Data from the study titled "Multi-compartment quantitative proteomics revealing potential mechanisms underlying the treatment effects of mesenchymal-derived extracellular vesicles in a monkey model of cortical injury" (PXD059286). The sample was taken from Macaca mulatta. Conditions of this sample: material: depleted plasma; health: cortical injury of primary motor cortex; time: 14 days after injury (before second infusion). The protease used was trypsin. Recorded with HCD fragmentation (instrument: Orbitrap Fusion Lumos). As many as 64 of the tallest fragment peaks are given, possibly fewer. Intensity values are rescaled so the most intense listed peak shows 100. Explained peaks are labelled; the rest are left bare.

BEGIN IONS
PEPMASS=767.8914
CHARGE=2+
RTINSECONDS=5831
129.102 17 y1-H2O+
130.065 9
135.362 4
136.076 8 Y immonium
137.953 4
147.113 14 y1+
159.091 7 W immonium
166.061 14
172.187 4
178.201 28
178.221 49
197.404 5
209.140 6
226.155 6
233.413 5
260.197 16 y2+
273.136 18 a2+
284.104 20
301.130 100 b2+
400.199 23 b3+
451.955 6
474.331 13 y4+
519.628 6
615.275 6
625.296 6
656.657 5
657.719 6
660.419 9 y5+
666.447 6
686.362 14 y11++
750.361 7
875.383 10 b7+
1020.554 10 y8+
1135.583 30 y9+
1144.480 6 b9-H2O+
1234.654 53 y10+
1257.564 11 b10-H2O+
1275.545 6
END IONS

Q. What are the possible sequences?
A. YHVDTQMWTILK (prob. 0.99)